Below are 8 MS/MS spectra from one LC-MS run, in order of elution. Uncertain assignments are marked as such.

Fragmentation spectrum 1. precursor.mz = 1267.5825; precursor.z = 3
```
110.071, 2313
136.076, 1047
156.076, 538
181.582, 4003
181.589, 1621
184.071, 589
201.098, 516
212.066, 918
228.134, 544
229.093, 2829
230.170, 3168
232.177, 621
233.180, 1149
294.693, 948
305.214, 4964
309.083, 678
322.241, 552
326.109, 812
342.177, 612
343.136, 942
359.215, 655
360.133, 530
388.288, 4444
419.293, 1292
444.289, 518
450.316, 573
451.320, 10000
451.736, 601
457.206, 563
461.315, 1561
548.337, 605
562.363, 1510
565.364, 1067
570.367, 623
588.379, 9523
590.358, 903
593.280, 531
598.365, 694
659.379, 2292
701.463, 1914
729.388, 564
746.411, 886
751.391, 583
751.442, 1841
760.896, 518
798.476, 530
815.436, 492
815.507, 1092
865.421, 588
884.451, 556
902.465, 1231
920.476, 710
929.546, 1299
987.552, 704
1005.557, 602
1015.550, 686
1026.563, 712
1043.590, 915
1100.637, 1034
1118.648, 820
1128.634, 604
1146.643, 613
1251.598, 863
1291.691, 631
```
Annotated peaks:
451.320	y1
588.379	y2
294.693	y2(2+)
701.463	y3
815.507	y4
929.546	y5
1043.590	y6
461.315	b1
590.358	b2
570.367	y2-H2O
798.476	y4-NH3
1026.563	y6-NH3
659.379	b3-H3PO4
746.411	b4-H3PO4
457.206	b5-H2O(2+)
920.476	b6-H3PO4
1146.643	b8-H3PO4
562.363	a2
201.098	internal NN-CO
228.134	internal NI
229.093	internal NN
342.177	internal NNI
343.136	internal NNN
360.133	internal NNM
110.071	imm. H
136.076	imm. Y
305.214	tag ion
Candidate sequences: {"[+304.2071]-RES[+79.9663]SSSLLY[+79.9663]NNNNNNNMNNINNNIHK[+304.2071]": "very low, 30%", "[+304.2071]-RESSSS[+79.9663]LLY[+79.9663]NNNNNNNMNNINNNIHK[+304.2071]": "very low, 20%", "[+304.2071]-RESS[+79.9663]SSLLY[+79.9663]NNNNNNNMNNINNNIHK[+304.2071]": "very low, 20%", "[+304.2071]-RESSS[+79.9663]SLLY[+79.9663]NNNNNNNMNNINNNIHK[+304.2071]": "very low, 15%"}
The peaks do not settle the modification site.

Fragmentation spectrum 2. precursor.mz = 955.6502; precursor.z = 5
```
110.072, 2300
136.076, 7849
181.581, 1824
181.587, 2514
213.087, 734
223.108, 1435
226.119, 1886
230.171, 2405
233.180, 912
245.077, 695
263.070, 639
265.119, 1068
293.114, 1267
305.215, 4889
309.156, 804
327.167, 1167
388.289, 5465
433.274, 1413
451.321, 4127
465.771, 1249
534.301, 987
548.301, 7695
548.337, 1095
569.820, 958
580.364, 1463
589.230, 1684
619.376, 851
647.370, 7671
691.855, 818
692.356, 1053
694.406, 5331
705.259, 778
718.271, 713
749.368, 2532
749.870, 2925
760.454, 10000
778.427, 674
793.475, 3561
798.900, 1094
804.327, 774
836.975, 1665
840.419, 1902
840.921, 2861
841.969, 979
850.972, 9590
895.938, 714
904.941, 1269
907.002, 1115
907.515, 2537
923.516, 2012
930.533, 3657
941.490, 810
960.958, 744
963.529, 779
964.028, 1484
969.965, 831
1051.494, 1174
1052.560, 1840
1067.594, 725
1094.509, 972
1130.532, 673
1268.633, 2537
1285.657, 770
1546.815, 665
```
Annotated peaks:
451.321	y1
580.364	y2
694.406	y3
793.475	y4
930.533	y5
465.771	y5(2+)
1067.594	y6
534.301	y6(2+)
569.820	y7(2+)
691.855	y9(2+)
749.368	y10(2+)
798.900	y11(2+)
433.274	b1
548.301	b2
647.370	b3
760.454	b4
923.516	b5
1052.560	b6
1268.633	b8
850.972	b9(2+)
963.529	b11(2+)
840.419	y12-H3PO4(2+)
904.941	y13-H3PO4(2+)
1094.509	y16-H3PO4(2+)
841.969	b9-H2O(2+)
619.376	a3
226.119	internal PQ
245.077	internal DE
263.070	internal M[+15.9949]D
265.119	internal YE-CO
293.114	internal YE
309.156	internal PQT-H2O
327.167	internal PQT
548.337	internal DK[+304.2071]
589.230	internal PQTM[+15.9949]D
718.271	internal PQTM[+15.9949]DE
778.427	internal ETDK[+304.2071]
110.072	imm. H
136.076	imm. Y
305.215	tag ion
692.356	y9(2+) iso1
749.870	y10(2+) iso1
840.921	y12-H3PO4(2+) iso1
964.028	b11(2+) iso1
Candidate sequences: {"[+304.2071]-QDVLYETDK[+304.2071]PQTM[+15.9949]DEASYEET[+79.9663]VDEDAHHVNEK[+304.2071]": "fairly high, 90%"}

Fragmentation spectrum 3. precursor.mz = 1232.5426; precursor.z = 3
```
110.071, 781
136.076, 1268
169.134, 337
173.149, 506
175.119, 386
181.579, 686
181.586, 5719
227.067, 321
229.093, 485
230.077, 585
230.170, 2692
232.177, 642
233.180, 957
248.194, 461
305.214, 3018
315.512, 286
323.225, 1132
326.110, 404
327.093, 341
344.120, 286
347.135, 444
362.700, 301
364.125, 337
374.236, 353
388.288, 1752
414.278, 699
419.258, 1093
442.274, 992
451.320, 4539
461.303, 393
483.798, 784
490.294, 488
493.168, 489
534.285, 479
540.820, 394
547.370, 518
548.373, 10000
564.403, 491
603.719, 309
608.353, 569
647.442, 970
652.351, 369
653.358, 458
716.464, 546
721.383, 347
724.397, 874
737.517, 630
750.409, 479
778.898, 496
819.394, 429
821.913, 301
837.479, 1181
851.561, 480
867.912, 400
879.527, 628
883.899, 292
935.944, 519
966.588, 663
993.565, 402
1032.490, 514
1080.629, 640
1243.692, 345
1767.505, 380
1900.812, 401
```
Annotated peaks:
451.320	y1
548.373	y2
647.442	y3
737.517	b1
851.561	b2
966.588	b3
483.798	b3(2+)
1080.629	b4
540.820	b4(2+)
1243.692	b5
867.912	b9(2+)
716.464	y4-H3PO4
879.527	y5-H3PO4
993.565	y6-H3PO4
344.120	internal NDN
364.125	internal S[+79.9663]VP
136.076	imm. Y
305.214	tag ion
Candidate sequences: {"[+304.2071]-K[+304.2071]NDNYM[+15.9949]DDNMS[+79.9663]IDDNDNYS[+79.9663]VPK[+304.2071]": "high, 99%"}

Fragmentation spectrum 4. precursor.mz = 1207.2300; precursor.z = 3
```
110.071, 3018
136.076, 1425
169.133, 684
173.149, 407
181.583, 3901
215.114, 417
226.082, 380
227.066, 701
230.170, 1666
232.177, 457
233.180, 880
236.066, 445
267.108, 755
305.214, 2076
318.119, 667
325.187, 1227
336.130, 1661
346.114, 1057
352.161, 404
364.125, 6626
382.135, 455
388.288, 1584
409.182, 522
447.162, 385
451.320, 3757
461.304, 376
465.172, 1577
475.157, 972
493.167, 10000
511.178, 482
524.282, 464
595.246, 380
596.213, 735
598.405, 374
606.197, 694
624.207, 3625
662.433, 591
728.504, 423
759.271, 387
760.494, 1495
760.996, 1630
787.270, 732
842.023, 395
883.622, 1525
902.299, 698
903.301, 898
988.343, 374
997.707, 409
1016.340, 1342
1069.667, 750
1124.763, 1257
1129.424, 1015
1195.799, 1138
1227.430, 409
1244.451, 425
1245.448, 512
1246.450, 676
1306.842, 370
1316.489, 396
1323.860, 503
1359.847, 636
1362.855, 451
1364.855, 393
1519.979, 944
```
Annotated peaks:
451.320	y1
883.622	y2
1124.763	y5
1195.799	y6
598.405	y6(2+)
1323.860	y7
662.433	y7(2+)
1519.979	y9
760.494	y9(2+)
842.023	y10(2+)
1306.842	y7-NH3
227.066	b2-H3PO4
364.125	b3-H3PO4
493.167	b4-H3PO4
624.207	b5-H3PO4
787.270	b6-H3PO4
902.299	b7-H3PO4
1016.340	b8-H3PO4
1129.424	b9-H3PO4
1244.451	b10-H3PO4
267.108	internal HE
325.187	internal PVQ
382.135	internal DHE
524.282	internal PVQAGA
110.071	imm. H
136.076	imm. Y
305.214	tag ion
760.996	y9(2+) iso1
1245.448	b10-H3PO4 iso1
1246.450	b10-H3PO4 iso2
Candidate sequences: {"[+42.0106]-S[+79.9663]DHEMYDNIDAGAS[+79.9663]QTYPVQAGAIK[+304.2071]K[+304.2071]": "low, 50%", "[+42.0106]-S[+79.9663]DHEMYDNIDAGASQT[+79.9663]YPVQAGAIK[+304.2071]K[+304.2071]": "very low, 30%", "[+42.0106]-SDHEMYDNIDAGAS[+79.9663]QT[+79.9663]YPVQAGAIK[+304.2071]K[+304.2071]": "very low, 10%", "[+42.0106]-S[+79.9663]DHEMYDNIDAGASQTY[+79.9663]PVQAGAIK[+304.2071]K[+304.2071]": "very low, 5%"}
The peaks do not settle the modification site.

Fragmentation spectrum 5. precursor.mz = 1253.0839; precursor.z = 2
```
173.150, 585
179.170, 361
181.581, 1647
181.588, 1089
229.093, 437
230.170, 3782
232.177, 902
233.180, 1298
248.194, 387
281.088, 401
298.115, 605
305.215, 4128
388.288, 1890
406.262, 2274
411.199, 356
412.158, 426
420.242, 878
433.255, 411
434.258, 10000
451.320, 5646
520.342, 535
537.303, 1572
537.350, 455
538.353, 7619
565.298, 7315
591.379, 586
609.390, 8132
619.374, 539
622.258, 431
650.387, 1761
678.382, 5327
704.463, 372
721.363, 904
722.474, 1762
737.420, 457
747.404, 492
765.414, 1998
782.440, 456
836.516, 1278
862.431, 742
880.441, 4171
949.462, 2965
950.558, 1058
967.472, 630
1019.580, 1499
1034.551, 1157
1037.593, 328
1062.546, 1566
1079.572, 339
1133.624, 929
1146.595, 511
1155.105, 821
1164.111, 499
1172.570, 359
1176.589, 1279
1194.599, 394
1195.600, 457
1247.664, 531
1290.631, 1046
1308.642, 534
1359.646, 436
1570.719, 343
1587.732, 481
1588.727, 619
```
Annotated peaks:
451.320	y1
538.353	y2
609.390	y3
722.474	y4
836.516	y5
950.558	y6
434.258	b1
565.298	b2
678.382	b3
765.414	b4
880.441	b5
520.342	y2-H2O
591.379	y3-H2O
704.463	y4-H2O
1019.580	y7-H3PO4
1133.624	y8-H3PO4
1247.664	y9-H3PO4
747.404	b4-H2O
862.431	b5-H2O
949.462	b6-H3PO4
1062.546	b7-H3PO4
1176.589	b8-H3PO4
1290.631	b9-H3PO4
406.262	a1
537.303	a2
650.387	a3
737.420	a4
229.093	internal NN
281.088	internal S[+79.9663]L
305.215	tag ion
Candidate sequences: {"[+304.2071]-EMLSDS[+79.9663]LNNS[+79.9663]NNIASK[+304.2071]": "high, 99%"}

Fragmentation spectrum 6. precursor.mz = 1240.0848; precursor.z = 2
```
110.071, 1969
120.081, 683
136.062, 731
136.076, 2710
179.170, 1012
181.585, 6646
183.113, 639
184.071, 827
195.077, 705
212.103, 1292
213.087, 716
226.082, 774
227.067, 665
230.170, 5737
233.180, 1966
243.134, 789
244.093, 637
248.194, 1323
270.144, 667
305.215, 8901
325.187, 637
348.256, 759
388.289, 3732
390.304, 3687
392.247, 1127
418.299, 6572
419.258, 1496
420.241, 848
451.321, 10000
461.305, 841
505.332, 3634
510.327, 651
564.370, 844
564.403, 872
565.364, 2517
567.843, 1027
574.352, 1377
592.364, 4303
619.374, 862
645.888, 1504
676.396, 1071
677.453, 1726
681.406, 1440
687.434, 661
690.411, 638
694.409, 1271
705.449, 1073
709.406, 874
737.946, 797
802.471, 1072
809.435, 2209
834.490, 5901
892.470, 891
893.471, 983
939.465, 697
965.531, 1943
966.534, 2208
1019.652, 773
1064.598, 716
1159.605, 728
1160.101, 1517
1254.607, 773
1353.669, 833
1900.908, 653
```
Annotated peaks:
451.321	y1
565.364	y2
694.409	y3
809.435	y4
418.299	b1
505.332	b2
592.364	b3
705.449	b4
834.490	b5
965.531	b6
1064.598	b7
676.396	y3-H2O
892.470	y5-CH4SO
574.352	b3-H2O
687.434	b4-H2O
390.304	a1
564.370	a3
677.453	a4
226.082	internal EN-H2O
243.134	internal IE
244.093	internal EN
136.076	imm. Y
305.215	tag ion
893.471	y5-CH4SO iso1
966.534	b6 iso1
Candidate sequences: {"[+304.2071]-ISSIEMVS[+79.9663]YEM[+15.9949]DENK[+304.2071]": "fairly high, 90%", "[+304.2071]-ISSIEMVSY[+79.9663]EM[+15.9949]DENK[+304.2071]": "very low, 10%"}
The peaks do not settle the modification site.

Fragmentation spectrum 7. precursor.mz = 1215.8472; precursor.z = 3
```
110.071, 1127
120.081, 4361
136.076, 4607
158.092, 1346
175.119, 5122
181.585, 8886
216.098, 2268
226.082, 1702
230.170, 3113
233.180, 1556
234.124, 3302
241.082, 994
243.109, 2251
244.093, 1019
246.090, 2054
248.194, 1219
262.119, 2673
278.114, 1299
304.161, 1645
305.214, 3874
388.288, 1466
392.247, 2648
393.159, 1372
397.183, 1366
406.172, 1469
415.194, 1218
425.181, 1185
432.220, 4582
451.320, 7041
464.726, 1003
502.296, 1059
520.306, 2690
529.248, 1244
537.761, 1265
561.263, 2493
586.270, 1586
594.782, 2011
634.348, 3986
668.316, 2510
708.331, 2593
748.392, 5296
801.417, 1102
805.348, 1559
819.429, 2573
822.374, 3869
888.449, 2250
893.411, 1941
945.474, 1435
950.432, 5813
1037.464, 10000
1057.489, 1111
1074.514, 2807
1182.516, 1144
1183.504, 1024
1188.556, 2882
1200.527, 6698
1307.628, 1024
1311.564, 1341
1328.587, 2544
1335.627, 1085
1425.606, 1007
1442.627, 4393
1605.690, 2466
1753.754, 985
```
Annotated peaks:
175.119	y1
304.161	y2
432.220	y3
561.263	y4
708.331	y5
822.374	y6
893.411	y7
950.432	y8
1037.464	y9
1200.527	y10
1328.587	y11
1442.627	y12
1605.690	y13
392.247	b1
520.306	b2
634.348	b3
748.392	b4
819.429	b5
158.092	y1-NH3
415.194	y3-NH3
805.348	y6-NH3
1182.516	y10-H2O
1183.504	y10-NH3
1311.564	y11-NH3
1425.606	y12-NH3
502.296	b2-H2O
801.417	b5-H2O
888.449	b6-H3PO4
945.474	b7-H3PO4
1074.514	b8-H3PO4
1188.556	b9-H3PO4
1335.627	b10-H3PO4
216.098	internal SQ
226.082	internal EN-H2O
234.124	internal NF-CO
243.109	internal QN
244.093	internal EN
246.090	internal MN
262.119	internal NF
278.114	internal YN
393.159	internal MNF
406.172	internal YNQ
425.181	internal NFY
120.081	imm. F
136.076	imm. Y
305.214	tag ion
Candidate sequences: {"[+304.2071]-SQNNAS[+79.9663]GENFSQMNFYNQYSGANFEQER": "high, 99%"}

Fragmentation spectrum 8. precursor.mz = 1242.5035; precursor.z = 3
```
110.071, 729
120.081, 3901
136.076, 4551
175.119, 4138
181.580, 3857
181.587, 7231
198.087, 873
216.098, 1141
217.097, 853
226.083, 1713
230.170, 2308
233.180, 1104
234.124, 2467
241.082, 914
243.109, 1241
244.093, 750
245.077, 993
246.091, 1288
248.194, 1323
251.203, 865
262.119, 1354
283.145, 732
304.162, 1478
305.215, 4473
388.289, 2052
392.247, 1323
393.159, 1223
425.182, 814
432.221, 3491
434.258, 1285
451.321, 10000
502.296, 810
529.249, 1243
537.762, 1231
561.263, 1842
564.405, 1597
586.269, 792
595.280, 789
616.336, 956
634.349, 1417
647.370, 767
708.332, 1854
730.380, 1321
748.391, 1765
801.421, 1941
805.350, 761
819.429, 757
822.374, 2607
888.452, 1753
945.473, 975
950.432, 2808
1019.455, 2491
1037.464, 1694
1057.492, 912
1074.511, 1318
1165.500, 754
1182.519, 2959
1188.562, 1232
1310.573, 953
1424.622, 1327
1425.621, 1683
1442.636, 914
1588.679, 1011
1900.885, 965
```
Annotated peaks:
175.119	y1
304.162	y2
432.221	y3
561.263	y4
708.332	y5
822.374	y6
950.432	y8
392.247	b1
634.349	b3
748.391	b4
819.429	b5
805.350	y6-NH3
1019.455	y9-H3PO4
1182.519	y10-H3PO4
1310.573	y11-H3PO4
1424.622	y12-H3PO4
502.296	b2-H2O
616.336	b3-H2O
730.380	b4-H2O
801.421	b5-H2O
888.452	b6-H3PO4
945.473	b7-H3PO4
1074.511	b8-H3PO4
1188.562	b9-H3PO4
198.087	internal SQ-H2O
216.098	internal SQ
226.083	internal EN-H2O
234.124	internal NF-CO
243.109	internal QN
244.093	internal EN
246.091	internal MN
262.119	internal NF
393.159	internal MNF
425.182	internal NFY
120.081	imm. F
136.076	imm. Y
305.215	tag ion
1425.621	y12-H3PO4 iso1
Candidate sequences: {"[+304.2071]-SQNNAS[+79.9663]GENFSQMNFYNQYS[+79.9663]GANFEQER": "medium, 80%", "[+304.2071]-SQNNAS[+79.9663]GENFS[+79.9663]QMNFYNQYSGANFEQER": "very low, 15%"}
The peaks do not settle the modification site.

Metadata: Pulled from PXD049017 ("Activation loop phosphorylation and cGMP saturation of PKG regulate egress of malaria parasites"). Sample origin: Plasmodium falciparum 3D7. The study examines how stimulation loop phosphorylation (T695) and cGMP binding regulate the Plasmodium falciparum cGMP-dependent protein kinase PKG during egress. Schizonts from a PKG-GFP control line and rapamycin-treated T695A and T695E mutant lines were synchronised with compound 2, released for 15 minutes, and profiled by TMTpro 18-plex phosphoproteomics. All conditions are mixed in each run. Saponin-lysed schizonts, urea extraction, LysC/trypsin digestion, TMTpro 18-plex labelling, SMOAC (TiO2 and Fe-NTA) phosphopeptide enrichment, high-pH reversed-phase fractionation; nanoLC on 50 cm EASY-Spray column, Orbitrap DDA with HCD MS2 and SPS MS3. Sample details: strain: 3D7; material: schizonts; treatment: compound 2 for 2 h then washout for 15 min; extract: phosphopeptides (SMOAC TiO2 and Fe-NTA), high pH reversed-phase fraction; tmt mix: PKG-GFP control, pkg T695A and pkg T695E lines (rapamycin treated), 3 biological x 2 technical replicates; fraction: 4. Digested with trypsin. MS/MS on Orbitrap Eclipse, fragmentation by HCD.